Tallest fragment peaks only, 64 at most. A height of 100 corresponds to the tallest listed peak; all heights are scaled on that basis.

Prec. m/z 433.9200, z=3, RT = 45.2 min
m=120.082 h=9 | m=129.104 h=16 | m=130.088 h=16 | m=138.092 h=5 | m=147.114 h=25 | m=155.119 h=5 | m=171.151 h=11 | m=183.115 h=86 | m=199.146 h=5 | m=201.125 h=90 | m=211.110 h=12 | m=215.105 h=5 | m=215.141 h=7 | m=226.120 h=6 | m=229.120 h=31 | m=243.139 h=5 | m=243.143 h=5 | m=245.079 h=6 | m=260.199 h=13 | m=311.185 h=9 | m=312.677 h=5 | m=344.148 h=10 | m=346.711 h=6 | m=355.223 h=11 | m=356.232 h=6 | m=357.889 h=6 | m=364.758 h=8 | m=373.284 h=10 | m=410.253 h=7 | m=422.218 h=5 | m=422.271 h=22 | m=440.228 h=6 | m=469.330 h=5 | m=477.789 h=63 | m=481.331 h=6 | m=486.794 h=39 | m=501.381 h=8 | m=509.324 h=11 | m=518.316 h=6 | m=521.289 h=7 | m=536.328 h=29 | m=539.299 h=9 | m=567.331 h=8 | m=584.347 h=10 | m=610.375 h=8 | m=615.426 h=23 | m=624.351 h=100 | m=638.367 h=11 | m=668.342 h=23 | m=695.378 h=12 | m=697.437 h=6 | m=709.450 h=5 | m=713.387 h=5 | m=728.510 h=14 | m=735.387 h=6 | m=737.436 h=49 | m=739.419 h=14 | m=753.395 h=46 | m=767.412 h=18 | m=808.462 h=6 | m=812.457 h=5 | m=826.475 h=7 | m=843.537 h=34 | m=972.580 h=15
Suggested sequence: EVVEDINKLLK (90%)
Calculated monoisotopic mass: 1298.7446 Da
Intensity explained: 48%
Cleavages seen: 9 of 10
Protein's organism: Homo sapiens
Precursor neutral mass: 1298.738 Da
Order taken from the database: E1-V2
Peak annotations:
m=120.082 h=9 "n/a" | m=129.104 h=16 "y1-H2O" | m=130.088 h=16 "y1-NH3" | m=138.092 h=5 "n/a" | m=147.114 h=25 "y1" | m=155.119 h=5 "n/a" | m=171.151 h=11 "int VV-CO" | m=183.115 h=86 "n/a" | m=199.146 h=5 "int VV" | m=201.125 h=90 "a2" | m=211.110 h=12 "b2-H2O" | m=215.105 h=5 "n/a" | m=215.141 h=7 "n/a" | m=226.120 h=6 "n/a" | m=229.120 h=31 "b2" | m=243.139 h=5 "n/a" | m=243.143 h=5 "n/a" | m=245.079 h=6 "int ED" | m=260.199 h=13 "y2" | m=311.185 h=9 "n/a" | m=312.677 h=5 "n/a" | m=344.148 h=10 "int VED" | m=346.711 h=6 "n/a" | m=355.223 h=11 "n/a" | m=356.232 h=6 "int INK" | m=357.889 h=6 "y9 3+" | m=364.758 h=8 "y6 2+" | m=373.284 h=10 "y3" | m=410.253 h=7 "n/a" | m=422.218 h=5 "n/a" | m=422.271 h=22 "y7 2+" | m=440.228 h=6 "n/a" | m=469.330 h=5 "n/a" | m=477.789 h=63 "y8-H2O 2+" | m=481.331 h=6 "n/a" | m=486.794 h=39 "y8 2+" | m=501.381 h=8 "y4" | m=509.324 h=11 "n/a" | m=518.316 h=6 "n/a" | m=521.289 h=7 "n/a" | m=536.328 h=29 "y9 2+" | m=539.299 h=9 "n/a" | m=567.331 h=8 "n/a" | m=584.347 h=10 "n/a" | m=610.375 h=8 "n/a" | m=615.426 h=23 "y5" | m=624.351 h=100 "n/a" | m=638.367 h=11 "n/a" | m=668.342 h=23 "n/a" | m=695.378 h=12 "n/a" | m=697.437 h=6 "n/a" | m=709.450 h=5 "n/a" | m=713.387 h=5 "n/a" | m=728.510 h=14 "y6" | m=735.387 h=6 "n/a" | m=737.436 h=49 "n/a" | m=739.419 h=14 "n/a" | m=753.395 h=46 "n/a" | m=767.412 h=18 "n/a" | m=808.462 h=6 "n/a" | m=812.457 h=5 "n/a" | m=826.475 h=7 "n/a" | m=843.537 h=34 "y7" | m=972.580 h=15 "y8"

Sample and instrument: Sampled organism(s): Homo sapiens. The digesting enzyme was trypsin. Fragmentation type: HCD.